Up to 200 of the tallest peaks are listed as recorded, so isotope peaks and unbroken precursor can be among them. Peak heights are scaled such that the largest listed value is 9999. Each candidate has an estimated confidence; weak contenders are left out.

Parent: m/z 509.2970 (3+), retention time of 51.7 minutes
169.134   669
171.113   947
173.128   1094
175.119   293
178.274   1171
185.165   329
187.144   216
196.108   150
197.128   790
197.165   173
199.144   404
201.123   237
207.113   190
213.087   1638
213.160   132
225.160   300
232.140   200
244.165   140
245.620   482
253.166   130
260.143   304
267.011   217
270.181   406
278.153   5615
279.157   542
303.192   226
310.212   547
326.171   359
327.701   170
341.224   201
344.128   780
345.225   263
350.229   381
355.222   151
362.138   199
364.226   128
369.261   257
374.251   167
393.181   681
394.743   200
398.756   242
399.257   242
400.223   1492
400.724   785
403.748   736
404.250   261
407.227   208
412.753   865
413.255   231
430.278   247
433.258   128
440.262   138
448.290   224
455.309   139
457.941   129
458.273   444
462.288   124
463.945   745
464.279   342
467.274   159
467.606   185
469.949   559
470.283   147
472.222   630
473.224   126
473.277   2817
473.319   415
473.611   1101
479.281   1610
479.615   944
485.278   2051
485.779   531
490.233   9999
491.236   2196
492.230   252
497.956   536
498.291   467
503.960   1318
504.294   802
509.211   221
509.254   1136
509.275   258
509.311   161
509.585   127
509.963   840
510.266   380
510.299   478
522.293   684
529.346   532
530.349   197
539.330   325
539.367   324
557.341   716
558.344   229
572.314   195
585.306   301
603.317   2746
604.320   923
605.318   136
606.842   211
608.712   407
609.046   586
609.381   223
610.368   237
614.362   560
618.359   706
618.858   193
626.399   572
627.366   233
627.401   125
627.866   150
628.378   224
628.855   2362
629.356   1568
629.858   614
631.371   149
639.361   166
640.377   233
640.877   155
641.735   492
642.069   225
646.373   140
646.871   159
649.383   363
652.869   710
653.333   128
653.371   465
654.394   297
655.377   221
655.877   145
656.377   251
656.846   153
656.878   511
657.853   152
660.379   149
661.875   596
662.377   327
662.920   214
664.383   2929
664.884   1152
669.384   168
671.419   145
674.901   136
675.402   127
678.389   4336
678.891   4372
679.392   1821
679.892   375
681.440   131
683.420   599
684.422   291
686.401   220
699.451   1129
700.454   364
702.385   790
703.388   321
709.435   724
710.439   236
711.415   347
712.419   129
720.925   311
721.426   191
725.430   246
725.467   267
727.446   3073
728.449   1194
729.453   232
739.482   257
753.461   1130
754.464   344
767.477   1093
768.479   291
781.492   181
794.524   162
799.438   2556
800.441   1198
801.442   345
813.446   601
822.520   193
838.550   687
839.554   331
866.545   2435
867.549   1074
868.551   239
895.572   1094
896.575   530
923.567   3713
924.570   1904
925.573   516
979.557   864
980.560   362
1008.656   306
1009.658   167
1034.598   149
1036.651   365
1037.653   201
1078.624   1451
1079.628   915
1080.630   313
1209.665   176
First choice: GLVLRSTPVIPDMK (prob. 0.99)
Error: -0.4 ppm
Explained intensity: 56%
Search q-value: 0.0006
Protein match: DNA replication licensing factor MCM4 (MCM4, P30665)
Species: Saccharomyces cerevisiae
Neutral mass: 1524.869 Da
Assigned peaks: 169.134 -> int PV-CO; 171.113 -> b2; 185.165 -> int LV-CO; 197.128 -> int PV; 213.087 -> int PD; 213.160 -> int LV; 245.620 -> y4++; 260.143 -> y2-H2O; 270.181 -> b3; 278.153 -> y2; 279.157 -> y2 isotope; 310.212 -> int PVI; 326.171 -> int IPD; 344.128 -> int PDM; 355.222 -> b7-H2O++; 364.226 -> b7++; 369.261 -> int VLR; 393.181 -> y3; 400.223 -> y7++; 400.724 -> y7++ isotope; 403.748 -> b8-H2O++; 404.250 -> b8-H2O++ isotope; 412.753 -> b8++; 413.255 -> b8++ isotope; 458.273 -> int LRST; 462.288 -> b9++; 472.222 -> y4-H2O; 473.224 -> y4-H2O isotope; 490.233 -> y4; 491.236 -> y4 isotope; 522.293 -> int PVIPD; 539.367 -> b5; 572.314 -> y10++; 585.306 -> y5-H2O; 603.317 -> y5; 604.320 -> y5 isotope; 626.399 -> b6; 627.401 -> b6 isotope; 628.855 -> y11++; 629.356 -> y11++ isotope; 629.858 -> y11++ 2nd isotope; 653.333 -> int PVIPDM; 669.384 -> y12-H2O++; 678.389 -> y12++; 678.891 -> y12++ isotope; 679.392 -> y12++ 2nd isotope; 679.892 -> y12++ 3rd isotope; 699.451 -> a7; 700.454 -> a7 isotope; 702.385 -> y6; 703.388 -> y6 isotope; 709.435 -> b7-H2O; 710.439 -> b7-H2O isotope; 727.446 -> b7; 728.449 -> b7 isotope; 729.453 -> b7 2nd isotope; 799.438 -> y7; 800.441 -> y7 isotope; 801.442 -> y7 2nd isotope; 895.572 -> a9; 896.575 -> a9 isotope; 923.567 -> b9; 924.570 -> b9 isotope; 925.573 -> b9 2nd isotope; 1008.656 -> a10; 1009.658 -> a10 isotope; 1036.651 -> b10; 1037.653 -> b10 isotope

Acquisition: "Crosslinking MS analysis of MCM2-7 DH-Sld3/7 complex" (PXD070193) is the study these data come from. Sampled organism(s): Saccharomyces cerevisiae. Recorded for this sample: run type: fraction series; material: purified MCM2-7 double hexamer-Sld3/Sld7 protein complex; treatment: BS3 crosslinking; dose: 5 mM BS3; extract: tryptic peptides, size exclusion enriched crosslinked peptides; fraction: SEC fraction 10. Proteolysis was carried out with trypsin. Source instrument: Orbitrap Fusion Lumos.